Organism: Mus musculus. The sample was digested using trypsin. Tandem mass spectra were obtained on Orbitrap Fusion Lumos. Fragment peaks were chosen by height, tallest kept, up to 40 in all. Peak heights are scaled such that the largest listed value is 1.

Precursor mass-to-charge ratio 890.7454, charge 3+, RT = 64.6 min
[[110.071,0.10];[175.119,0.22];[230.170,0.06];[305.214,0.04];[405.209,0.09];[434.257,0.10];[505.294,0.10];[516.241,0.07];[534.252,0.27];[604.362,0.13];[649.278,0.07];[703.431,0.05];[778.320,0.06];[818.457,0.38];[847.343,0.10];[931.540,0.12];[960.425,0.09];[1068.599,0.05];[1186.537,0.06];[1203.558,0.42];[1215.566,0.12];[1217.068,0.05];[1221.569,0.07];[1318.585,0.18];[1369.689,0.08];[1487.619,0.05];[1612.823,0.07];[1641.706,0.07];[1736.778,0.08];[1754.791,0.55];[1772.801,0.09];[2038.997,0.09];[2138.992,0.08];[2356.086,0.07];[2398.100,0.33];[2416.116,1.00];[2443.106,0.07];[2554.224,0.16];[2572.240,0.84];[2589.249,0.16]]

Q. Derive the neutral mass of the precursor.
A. First m/z − 1.00728, then × 3: 2669.214 Da.

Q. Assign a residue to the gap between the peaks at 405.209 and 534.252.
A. Gap: 129.043 | Match: glutamate (E) | Residue mass: 129.043

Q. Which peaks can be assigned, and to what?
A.
- immonium H, 110.071
- y1, 175.119
- tag ion, 305.214
- y3, 405.209
- b1, 434.257
- b2, 505.294
- y4-H2O, 516.241
- y4, 534.252
- b3, 604.362
- y5, 649.278
- b4, 703.431
- y6, 778.320
- b5, 818.457
- y7-H3PO4, 847.343
- b6, 931.540
- y8-H3PO4, 960.425
- b7, 1068.599
- y10-H3PO4, 1203.558
- y11-H3PO4, 1318.585
- b10, 1369.689
- b12, 1612.823
- y14-H3PO4, 1641.706
- y15-H3PO4, 1754.791
- b16-H3PO4, 2038.997
- y19-H3PO4, 2138.992

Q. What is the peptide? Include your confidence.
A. [TMTpro]-EAVVDLHADDSRIS[Phospho]EDETER (almost certain)

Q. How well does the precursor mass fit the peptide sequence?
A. By calculation the m/z is 890.7454, which means an error of 0.0 ppm.